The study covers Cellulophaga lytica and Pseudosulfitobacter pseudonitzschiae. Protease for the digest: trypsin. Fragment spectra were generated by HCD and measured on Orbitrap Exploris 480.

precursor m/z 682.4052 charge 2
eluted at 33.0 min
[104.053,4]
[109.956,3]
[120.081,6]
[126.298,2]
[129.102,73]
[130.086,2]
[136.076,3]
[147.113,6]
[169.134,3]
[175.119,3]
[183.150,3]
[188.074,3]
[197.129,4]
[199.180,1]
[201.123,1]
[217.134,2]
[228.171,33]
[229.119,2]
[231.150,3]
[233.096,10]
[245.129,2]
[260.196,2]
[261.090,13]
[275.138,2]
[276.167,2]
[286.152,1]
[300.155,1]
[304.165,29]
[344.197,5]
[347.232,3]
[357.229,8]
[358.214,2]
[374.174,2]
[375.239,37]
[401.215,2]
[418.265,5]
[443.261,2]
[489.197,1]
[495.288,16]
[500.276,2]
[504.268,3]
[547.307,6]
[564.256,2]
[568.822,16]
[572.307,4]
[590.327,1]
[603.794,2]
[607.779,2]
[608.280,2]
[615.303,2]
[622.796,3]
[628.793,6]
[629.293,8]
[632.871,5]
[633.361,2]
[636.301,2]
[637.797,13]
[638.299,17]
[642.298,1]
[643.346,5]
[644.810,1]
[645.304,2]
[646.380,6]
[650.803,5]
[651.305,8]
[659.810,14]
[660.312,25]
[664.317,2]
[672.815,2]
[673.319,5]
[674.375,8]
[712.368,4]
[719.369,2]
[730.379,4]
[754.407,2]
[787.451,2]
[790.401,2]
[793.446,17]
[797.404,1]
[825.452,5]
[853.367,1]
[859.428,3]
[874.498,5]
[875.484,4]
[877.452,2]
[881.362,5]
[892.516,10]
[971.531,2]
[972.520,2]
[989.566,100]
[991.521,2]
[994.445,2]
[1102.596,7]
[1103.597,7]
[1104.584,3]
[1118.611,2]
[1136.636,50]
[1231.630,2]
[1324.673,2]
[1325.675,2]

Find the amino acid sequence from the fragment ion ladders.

For precursor m/z 682.4052 and charge 2+: neutral mass 1362.796 Da.

We read the y series from the C-terminus, starting from water plus a proton (19.018):
y1 147.113: +128.095 = K
y2 260.196: +113.083 = L/I
y3 347.232: +87.036 = S
y4 418.265: +71.033 = A
y5 547.307: +129.042 = E
y6 646.380: +99.073 = V
y7 793.446: +147.066 = F
y8 892.516: +99.070 = V
y9 989.566: +97.050 = P
y10 1136.636: +147.070 = F
Whole peptide (MH+) minus the last y ion: 227.17 = a gap that could be K + V

Here is the b series, read from the N-terminus and starting from a proton (1.007):
b2 228.171: +227.164 = a gap that could be K + V
b3 375.239: +147.068 = F

Together the steps give [gap 227.164]FPVFVEASLK, with each open stretch written as its mass. Leu and Ile weigh the same, so both are written L.

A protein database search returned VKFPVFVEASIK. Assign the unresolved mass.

Gap 227.164 -> VK (227.163)
The whole peptide comes to 1362.791 Da, against 1362.796 measured.

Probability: 99%
Annotated peaks:
mz,ion
989.566,y(9)
129.102,y(1)-H2O
1136.636,y(10)
375.239,b(3)
228.171,b(2)
793.446,y(7)
568.822,y(10)++
495.288,y(9)++
892.516,y(8)
357.229,b(3)-H2O
547.307,y(5)
120.081,imm(F)
646.380,y(6)
147.113,y(1)
632.871,y(11)++
344.197,internal FPV
418.265,y(4)
874.498,y(8)-H2O
643.346,internal PVFVEA
572.307,internal PVFVE
197.129,internal PV
875.484,y(8)-NH3
169.134,internal PV-CO
347.232,y(3)
245.129,internal FP
217.134,internal FP-CO
130.086,y(1)-NH3
358.214,b(3)-NH3
260.196,y(2)
229.119,internal VE
201.123,internal SI
300.155,internal VEA